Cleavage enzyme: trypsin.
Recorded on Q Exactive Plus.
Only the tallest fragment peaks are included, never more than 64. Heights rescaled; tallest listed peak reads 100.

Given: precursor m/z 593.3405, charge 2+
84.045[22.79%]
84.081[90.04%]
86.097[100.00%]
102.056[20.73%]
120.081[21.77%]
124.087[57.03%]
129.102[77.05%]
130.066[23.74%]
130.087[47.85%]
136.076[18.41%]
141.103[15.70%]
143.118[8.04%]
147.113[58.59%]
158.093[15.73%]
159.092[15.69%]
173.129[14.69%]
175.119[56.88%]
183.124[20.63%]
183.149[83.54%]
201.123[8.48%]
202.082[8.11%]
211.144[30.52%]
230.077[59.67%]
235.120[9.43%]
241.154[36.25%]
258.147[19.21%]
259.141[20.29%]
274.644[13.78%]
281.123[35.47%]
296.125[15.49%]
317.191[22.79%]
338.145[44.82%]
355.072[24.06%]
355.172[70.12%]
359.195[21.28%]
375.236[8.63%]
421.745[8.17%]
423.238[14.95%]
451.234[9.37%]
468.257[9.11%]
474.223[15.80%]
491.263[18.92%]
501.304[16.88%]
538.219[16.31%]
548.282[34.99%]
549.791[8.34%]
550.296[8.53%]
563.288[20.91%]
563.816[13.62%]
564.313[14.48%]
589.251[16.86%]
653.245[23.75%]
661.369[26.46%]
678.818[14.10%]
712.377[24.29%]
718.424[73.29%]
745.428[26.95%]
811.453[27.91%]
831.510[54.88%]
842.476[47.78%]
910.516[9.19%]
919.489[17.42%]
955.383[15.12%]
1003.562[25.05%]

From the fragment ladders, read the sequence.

The precursor is at m/z 593.3405, its charge is 2+, and its neutral mass is 1184.666 Da.

Starting from water plus a proton (19.018), the y series reads from the C-terminus:
y1 175.119: +156.101 = R
y3 375.236: +200.117 = possibly L/I + S, or T + V
y ion 718.424: +343.188 = an open gap
y ion 831.510: +113.086 = L/I
y ion 1003.562: +172.052 = possibly D + G
What is left from the last y ion to MH+: 182.11 = R with the terminal +26.02

b series, N-terminal end first, starting from the mass of a proton (1.007):
b1 183.124: +182.117 = R with the terminal +26.02
b3 355.172: +172.048 = possibly D + G
b4 468.257: +113.085 = L/I
b6 712.377: +244.120 = possibly F + P, or L/I + M
b7 811.453: +99.076 = V
b8 910.516: +99.063 = V
MH+ - H2O - last b ion: 257.15 = possibly E + K, or R + T

From b 910.516, y 175.119 and the neutral mass: 101.05 = T

That gives (+26)-R<172.048>L<244.120>VVTR; these steps do not settle the rest. Mass does not tell L from I, so L stands for either.

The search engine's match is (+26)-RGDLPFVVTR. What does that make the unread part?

172.048: GD, 172.048 by calculation
244.120: PF, 244.121 by calculation
Total: 1184.667 Da calculated, 1184.666 Da from the precursor.

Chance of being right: 0.85
Marked peaks:
175.12,y1
375.24,y3
718.42,y6
831.51,y7
1003.56,y9
183.12,b1
355.17,b3
468.26,b4
712.38,b6
811.45,b7
910.52,b8
158.09,y1-NH3
259.14,y2-NH3
338.15,b3-NH3
451.23,b4-NH3
548.28,b5-NH3
274.64,b5-NH3^2
86.10,imm. L/I
120.08,imm. F